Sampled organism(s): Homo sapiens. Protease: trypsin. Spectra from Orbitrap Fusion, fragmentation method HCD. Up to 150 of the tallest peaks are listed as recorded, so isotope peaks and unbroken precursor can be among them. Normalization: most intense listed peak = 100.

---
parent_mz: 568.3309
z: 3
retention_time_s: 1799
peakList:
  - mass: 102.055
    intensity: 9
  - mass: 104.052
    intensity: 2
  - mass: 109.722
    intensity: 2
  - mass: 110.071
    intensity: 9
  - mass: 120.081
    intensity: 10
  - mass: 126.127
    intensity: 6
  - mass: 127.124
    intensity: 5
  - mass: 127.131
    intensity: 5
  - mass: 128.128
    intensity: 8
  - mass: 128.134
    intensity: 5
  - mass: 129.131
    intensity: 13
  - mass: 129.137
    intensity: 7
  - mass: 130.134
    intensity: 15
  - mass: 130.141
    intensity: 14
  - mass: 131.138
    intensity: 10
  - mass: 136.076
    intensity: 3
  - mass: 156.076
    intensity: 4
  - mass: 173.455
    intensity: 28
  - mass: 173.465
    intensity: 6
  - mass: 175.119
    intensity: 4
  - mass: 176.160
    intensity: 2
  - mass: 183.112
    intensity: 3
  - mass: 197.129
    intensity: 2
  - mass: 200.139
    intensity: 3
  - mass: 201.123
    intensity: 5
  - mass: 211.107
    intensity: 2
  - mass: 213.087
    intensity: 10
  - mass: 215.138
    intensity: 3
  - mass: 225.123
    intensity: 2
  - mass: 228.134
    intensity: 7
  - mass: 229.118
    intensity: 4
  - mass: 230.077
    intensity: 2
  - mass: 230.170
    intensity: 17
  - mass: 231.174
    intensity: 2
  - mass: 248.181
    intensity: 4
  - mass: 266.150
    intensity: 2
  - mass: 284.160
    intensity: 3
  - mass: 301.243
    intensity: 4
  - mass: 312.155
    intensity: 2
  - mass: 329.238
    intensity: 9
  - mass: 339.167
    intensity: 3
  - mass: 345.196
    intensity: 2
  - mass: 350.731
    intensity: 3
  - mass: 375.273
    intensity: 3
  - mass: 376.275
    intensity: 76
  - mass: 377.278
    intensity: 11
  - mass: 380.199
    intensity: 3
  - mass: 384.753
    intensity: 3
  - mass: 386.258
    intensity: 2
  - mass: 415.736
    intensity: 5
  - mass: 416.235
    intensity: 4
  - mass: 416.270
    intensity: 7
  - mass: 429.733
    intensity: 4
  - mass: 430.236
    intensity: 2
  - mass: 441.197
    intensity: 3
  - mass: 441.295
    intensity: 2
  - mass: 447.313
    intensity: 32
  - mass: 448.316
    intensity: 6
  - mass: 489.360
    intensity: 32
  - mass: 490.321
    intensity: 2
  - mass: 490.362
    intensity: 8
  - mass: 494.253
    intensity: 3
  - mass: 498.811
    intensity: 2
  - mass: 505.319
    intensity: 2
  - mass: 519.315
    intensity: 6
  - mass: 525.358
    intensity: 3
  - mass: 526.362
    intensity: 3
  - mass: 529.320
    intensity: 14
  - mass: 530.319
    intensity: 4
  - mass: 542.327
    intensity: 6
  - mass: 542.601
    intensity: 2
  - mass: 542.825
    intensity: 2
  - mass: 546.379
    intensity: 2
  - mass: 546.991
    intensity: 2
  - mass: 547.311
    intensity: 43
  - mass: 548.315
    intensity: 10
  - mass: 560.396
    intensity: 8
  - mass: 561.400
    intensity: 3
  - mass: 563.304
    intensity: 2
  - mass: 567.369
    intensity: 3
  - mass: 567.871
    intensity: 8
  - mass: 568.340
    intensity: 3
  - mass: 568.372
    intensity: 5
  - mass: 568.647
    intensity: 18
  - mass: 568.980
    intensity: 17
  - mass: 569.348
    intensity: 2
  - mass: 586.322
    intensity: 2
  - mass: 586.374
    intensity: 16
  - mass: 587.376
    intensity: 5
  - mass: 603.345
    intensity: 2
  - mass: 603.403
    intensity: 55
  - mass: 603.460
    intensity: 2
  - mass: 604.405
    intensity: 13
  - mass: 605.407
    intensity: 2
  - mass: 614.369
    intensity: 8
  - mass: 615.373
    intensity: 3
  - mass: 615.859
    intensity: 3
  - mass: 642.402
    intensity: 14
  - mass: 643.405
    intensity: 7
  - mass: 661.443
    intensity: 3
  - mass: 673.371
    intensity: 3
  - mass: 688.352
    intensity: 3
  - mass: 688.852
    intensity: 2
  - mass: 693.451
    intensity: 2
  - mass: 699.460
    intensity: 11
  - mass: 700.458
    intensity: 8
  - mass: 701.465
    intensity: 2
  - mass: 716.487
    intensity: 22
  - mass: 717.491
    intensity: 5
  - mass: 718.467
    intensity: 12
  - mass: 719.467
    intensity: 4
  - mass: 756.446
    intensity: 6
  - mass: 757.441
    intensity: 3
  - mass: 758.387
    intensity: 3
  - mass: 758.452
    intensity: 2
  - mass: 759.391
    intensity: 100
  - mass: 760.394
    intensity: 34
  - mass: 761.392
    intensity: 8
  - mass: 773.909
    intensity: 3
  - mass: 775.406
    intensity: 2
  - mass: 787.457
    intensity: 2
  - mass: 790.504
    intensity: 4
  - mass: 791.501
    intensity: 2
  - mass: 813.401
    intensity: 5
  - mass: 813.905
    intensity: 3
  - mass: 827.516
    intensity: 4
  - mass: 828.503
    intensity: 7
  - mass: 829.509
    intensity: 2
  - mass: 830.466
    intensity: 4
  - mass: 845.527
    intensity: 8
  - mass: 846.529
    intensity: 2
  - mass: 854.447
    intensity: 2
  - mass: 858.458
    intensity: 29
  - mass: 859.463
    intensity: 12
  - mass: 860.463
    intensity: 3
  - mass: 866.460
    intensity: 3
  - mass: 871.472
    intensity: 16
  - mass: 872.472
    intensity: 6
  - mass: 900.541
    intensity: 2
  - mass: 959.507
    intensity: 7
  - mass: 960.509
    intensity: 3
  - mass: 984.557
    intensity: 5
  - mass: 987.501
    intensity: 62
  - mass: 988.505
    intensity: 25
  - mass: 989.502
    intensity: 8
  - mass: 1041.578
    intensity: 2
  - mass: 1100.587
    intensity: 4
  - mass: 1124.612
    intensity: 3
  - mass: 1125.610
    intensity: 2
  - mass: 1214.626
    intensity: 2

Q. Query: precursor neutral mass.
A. First m/z − 1.00728, then × 3: 1701.971 Da.

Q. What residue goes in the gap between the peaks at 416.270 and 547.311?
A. Between the peaks lies a gap of 131.041, matching methionine (M), for which the residue mass is 131.040.

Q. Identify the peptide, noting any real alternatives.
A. [TMT6plex]-VSMPDVELNLK[TMT6plex] (99%)

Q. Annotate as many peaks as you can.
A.
| m/z | ion |
|---|---|
| 759.391 | b5 |
| 376.275 | y1 |
| 987.501 | b7 |
| 603.403 | y3 |
| 547.311 | b3 |
| 760.394 | b5+i |
| 489.360 | y2 |
| 858.458 | b6 |
| 988.505 | b7+i |
| 716.487 | y4 |
| 230.170 | whole tag |
| 586.374 | y3-17 |
| 130.134 | reporter ion |
| 130.141 | reporter ion |
| 129.131 | reporter ion |
| 604.405 | y3+i |
| 859.463 | b6+i |
| 377.278 | y1+i |
| 699.460 | y4-17 |
| 131.138 | reporter ion |
| 213.087 | int(PD) |
| 548.315 | b3+i |
| 102.055 | E immonium |
| 329.238 | b1 |
| 128.128 | reporter ion |
| 989.502 | b7+2i |
| 845.527 | y5 |
| 700.458 | y4-17+i |
| 490.362 | y2+i |
| 761.392 | b5+2i |
| 129.137 | reporter ion |
| 228.134 | int(LN) |
| 416.270 | b2 |
| 828.503 | y5-17 |
| 959.507 | a7 |
| 126.127 | reporter ion |
| 519.315 | a3 |
| 587.376 | y3-17+i |
| 717.491 | y4+i |
| 127.124 | reporter ion |
| 201.123 | int(VE-28) |
| 127.131 | reporter ion |
| 128.134 | reporter ion |
| 229.118 | int(VE) |
| 827.516 | y5-18 |
| 301.243 | a1 |
| 1100.587 | b8 |
| 830.466 | a6 |
| 860.463 | b6+2i |
| 200.139 | int(LN-28) |
| 960.509 | a7+i |
| 441.197 | int(PDVE) |
| 312.155 | int(PDV) |
| 846.529 | y5+i |
| 701.465 | y4-17+2i |
| 231.174 | whole tag+i |
| 829.509 | y5-17+i |
| 1214.626 | b9 |
| 211.107 | int(VE-18) |
| 104.052 | M immonium |
| 605.407 | y3+2i |

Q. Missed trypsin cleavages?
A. Zero missed sites.